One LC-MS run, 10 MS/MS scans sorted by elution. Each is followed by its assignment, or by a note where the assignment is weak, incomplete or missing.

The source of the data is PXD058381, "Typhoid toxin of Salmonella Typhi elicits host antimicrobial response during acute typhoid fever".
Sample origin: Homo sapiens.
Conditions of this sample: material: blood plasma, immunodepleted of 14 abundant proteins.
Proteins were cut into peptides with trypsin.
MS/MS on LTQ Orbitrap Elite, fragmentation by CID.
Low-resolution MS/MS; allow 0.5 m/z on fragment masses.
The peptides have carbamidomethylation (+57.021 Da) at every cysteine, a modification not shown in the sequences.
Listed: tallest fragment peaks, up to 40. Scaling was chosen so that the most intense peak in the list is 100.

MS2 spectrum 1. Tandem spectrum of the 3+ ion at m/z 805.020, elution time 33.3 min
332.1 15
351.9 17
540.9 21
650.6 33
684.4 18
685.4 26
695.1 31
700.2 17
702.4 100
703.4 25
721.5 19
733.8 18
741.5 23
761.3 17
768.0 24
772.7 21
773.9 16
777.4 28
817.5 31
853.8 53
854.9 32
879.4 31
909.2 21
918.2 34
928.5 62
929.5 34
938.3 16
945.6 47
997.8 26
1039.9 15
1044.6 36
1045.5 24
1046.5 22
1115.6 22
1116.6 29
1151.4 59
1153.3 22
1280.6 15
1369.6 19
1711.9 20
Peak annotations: b3+ at 332.1; y6++ at 351.9; b11++ at 540.9; y6-H2O+ at 684.4; b14++ or y6-NH3+ at 685.4; y20+++ at 695.1; y6+ at 702.4; y6+ 13C at 703.4; y15++ at 768.0; y7+ at 817.5; y17++ at 853.8; b8+ at 879.4; y18-H2O++ at 909.2; y18++ at 918.2; y8-NH3+ at 928.5; y8-NH3+ 13C at 929.5; y8+ at 945.6; y19++ at 997.8; y9+ at 1044.6; y9+ 13C at 1045.5; y10+ at 1115.6; b12+ at 1151.4; b14+ at 1369.6
Possible identities:
1. [+27.9949]-GMDSCKGDSGGAFAVQDPNDKTK	very likely
Modified residues: formylation on the N-terminus
Taxon: Homo sapiens

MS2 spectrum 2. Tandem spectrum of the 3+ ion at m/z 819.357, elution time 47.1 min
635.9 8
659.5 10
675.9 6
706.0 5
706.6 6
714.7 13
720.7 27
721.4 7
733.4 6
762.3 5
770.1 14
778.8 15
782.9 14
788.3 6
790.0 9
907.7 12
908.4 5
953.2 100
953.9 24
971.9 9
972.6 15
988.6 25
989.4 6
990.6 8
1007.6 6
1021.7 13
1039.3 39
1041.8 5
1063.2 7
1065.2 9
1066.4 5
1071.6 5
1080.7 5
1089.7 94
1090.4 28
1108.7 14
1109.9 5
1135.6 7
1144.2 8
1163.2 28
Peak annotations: -
Possible identities: no reliable match

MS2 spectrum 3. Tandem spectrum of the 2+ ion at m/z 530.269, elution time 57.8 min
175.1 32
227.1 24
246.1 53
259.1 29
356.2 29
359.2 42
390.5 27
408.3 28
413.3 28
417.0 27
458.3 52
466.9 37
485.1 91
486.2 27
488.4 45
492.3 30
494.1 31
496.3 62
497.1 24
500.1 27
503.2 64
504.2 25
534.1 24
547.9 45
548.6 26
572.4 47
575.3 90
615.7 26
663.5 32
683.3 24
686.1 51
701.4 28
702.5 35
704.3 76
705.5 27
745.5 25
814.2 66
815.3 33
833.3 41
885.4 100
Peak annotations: y1+ at 175.1; b2+ at 227.1; y2+ at 246.1; b3+ at 356.2; y3+ at 359.2; y7-H2O++ at 408.3; y8++ at 466.9; b4+ at 485.1; b4+ 13C at 486.2; y4+ at 488.4; y5+ at 575.3; b6-H2O+ at 683.3; b6+ at 701.4; y6+ at 704.3; y6+ 13C at 705.5; b7+ at 814.2; b7+ 13C at 815.3; y7+ at 833.3; b8+ at 885.4
Possible identities:
1. [+27.9949]-VVEESELAR	very likely
Modified residues: formylation on the N-terminus
Taxon: Homo sapiens

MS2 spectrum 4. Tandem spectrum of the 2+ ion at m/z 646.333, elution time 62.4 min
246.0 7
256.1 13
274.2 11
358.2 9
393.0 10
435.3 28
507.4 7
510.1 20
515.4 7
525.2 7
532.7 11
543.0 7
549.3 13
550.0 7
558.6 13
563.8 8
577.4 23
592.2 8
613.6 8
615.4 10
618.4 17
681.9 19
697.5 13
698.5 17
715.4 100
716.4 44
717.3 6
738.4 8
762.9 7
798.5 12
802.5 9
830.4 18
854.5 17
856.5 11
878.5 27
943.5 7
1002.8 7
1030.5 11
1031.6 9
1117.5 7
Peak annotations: a2+ at 246.0; b2-H2O+ at 256.1; b2+ at 274.2; y7++ at 358.2; a3+ at 393.0; y9++ at 510.1; a4+ at 549.3; b4+ at 577.4; y6+ at 618.4; y7-H2O+ at 697.5; y7-NH3+ at 698.5; y7+ at 715.4; y7+ 13C at 716.4; b7+ at 830.4; y8-NH3+ at 854.5; b8+ at 943.5; b9+ at 1030.5; b10+ at 1117.5
Possible identities:
1. [+27.9949]-MNFRPGVLSSR	likely

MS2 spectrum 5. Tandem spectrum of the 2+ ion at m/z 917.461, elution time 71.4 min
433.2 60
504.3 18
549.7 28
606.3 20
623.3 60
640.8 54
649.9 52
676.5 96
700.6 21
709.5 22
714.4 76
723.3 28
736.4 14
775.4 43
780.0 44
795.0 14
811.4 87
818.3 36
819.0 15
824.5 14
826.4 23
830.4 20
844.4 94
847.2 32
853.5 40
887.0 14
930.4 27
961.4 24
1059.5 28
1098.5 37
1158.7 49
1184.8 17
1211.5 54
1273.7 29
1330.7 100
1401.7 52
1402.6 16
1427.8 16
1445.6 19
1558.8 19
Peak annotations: b4+ at 433.2; b5+ at 504.3; b11++ at 549.7; y5-NH3+ or b12++ at 606.3; y5+ at 623.3; b13++ at 649.9; b7+ at 676.5; b14++ at 723.3; y6+ at 736.4; b8+ at 775.4; b15++ at 780.0; y15++ at 818.3; b16++ at 844.4; y16++ at 847.2; y8+ at 930.4; b10+ at 961.4; y9+ at 1059.5; b11+ at 1098.5; y10+ at 1158.7; b12+ at 1211.5; y11+ at 1273.7; y12+ at 1330.7; y13+ at 1401.7; y13+ 13C at 1402.6; b14-H2O+ at 1427.8; b14+ at 1445.6; b15+ at 1558.8
Possible identities:
1. [+27.9949]-LGPHAGDVEGHLSFLEK	very likely
Modified residues: formylation on the N-terminus
Taxon: Homo sapiens

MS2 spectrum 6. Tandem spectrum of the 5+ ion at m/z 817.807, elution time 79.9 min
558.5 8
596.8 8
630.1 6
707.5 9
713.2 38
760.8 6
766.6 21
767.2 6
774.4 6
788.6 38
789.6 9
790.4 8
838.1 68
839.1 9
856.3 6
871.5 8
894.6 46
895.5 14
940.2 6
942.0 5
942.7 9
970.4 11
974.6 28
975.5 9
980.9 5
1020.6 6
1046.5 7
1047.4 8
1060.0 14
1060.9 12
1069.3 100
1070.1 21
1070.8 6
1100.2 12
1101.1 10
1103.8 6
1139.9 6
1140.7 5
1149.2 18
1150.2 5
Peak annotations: b18+++ at 596.8; b16++ or b23+++ at 788.6; b17++ at 838.1; b18++ at 894.6; y15++ at 942.0; b19++ at 974.6; y18++ at 1069.3
Possible identities:
1. KAPDAGGCLHADPDLGVLCPTGCQLQEALLQQ[+0.9840]ERPIR	long shot
2. KAPDAGGCLHADPDLGVLCPTGCQLQEALLQ[+0.9840]QERPIR	long shot
3. KAPDAGGCLHADPDLGVLCPTGCQLQ[+0.9840]EALLQQERPIR	long shot
4. KAPDAGGCLHADPDLGVLCPTGCQ[+0.9840]LQEALLQQERPIR	long shot

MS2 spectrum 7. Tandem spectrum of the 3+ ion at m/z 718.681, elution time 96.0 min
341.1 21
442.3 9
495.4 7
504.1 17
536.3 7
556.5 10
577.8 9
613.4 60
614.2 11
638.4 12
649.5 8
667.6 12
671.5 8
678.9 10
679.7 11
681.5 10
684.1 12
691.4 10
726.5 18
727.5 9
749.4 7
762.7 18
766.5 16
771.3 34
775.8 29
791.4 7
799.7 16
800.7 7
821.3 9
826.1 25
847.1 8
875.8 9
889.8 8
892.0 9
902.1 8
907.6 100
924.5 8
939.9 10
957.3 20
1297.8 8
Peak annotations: b3+ at 341.1; y4+ at 442.3; b4+ at 504.1; y10-H2O++ at 536.3; y5+ at 556.5; y6+ at 613.4; y12++ at 638.4; b11-H2O++ at 649.5; y7+ at 726.5; y7+ 13C at 727.5; y14-H2O++ at 766.5; b13++ at 771.3; y14++ at 775.8; y15++ at 826.1; y16++ at 907.6; y17++ at 957.3
Possible identities:
1. [+27.9949]-NVVYTCNEGYSLIGNPVAR	very likely
Modified residues: formylation on the N-terminus
Taxon: Homo sapiens

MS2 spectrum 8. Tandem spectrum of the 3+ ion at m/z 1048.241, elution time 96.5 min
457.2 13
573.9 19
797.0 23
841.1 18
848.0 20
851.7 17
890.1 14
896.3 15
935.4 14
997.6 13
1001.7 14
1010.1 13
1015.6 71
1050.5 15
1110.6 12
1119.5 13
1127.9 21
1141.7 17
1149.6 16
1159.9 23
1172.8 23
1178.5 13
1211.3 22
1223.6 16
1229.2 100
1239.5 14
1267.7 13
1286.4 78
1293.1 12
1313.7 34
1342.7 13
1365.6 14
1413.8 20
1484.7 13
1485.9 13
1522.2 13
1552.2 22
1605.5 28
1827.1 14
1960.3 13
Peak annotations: -
Possible identities: unknown

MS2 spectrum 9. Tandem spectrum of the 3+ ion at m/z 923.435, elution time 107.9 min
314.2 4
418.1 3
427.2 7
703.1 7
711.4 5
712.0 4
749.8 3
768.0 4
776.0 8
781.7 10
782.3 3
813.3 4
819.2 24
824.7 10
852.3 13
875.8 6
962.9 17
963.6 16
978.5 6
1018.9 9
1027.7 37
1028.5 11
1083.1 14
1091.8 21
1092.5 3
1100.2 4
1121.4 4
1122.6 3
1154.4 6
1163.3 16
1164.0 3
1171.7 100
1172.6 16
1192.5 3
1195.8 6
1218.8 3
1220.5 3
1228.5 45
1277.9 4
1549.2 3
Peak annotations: b3+ at 314.2; b4+ at 427.2; y12++ at 711.4; y13++ at 768.0; y19+++ at 781.7; y20+++ at 819.2; y14++ at 824.7; y21+++ at 852.3; y16++ at 962.9; y8+ at 978.5; y17-H2O++ or y17-NH3++ at 1018.9; y17++ at 1027.7; y18++ at 1091.8; b9+ at 1121.4; b9+ 13C at 1122.6; y19-NH3++ at 1163.3; y19++ at 1171.7; y20++ at 1228.5; y21++ at 1277.9
Possible identities:
1. [+27.9949]-VSVLCQENYLIQEGEEITCKDGR	long shot

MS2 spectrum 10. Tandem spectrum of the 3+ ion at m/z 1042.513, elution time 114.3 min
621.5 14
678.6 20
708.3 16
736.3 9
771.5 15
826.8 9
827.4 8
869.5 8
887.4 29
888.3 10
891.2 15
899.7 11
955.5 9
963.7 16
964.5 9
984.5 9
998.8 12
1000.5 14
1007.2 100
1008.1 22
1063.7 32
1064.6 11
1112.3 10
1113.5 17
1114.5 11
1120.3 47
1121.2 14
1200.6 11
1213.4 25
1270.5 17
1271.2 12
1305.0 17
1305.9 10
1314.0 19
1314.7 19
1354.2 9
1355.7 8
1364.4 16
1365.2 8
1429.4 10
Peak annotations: y5+ at 621.5; y6+ at 708.3; y14++ at 771.5; b7+ at 887.4; b7+ 13C at 888.3; y16++ at 899.7; y17++ at 963.7; b8+ at 1000.5; y18++ at 1007.2; y19++ at 1063.7; y9+ at 1064.6; b9+ at 1113.5; b9+ 13C at 1114.5; y20++ at 1120.3; b10+ at 1200.6; y21++ at 1213.4; y22++ at 1270.5; y23++ at 1314.0; y12+ at 1355.7; y24++ at 1364.4
Possible identities:
1. [+27.9949]-LQETSNWLLSQQQADGSFQDLSPVIHR	very likely
Modified residues: formylation on the N-terminus
Taxon: Homo sapiens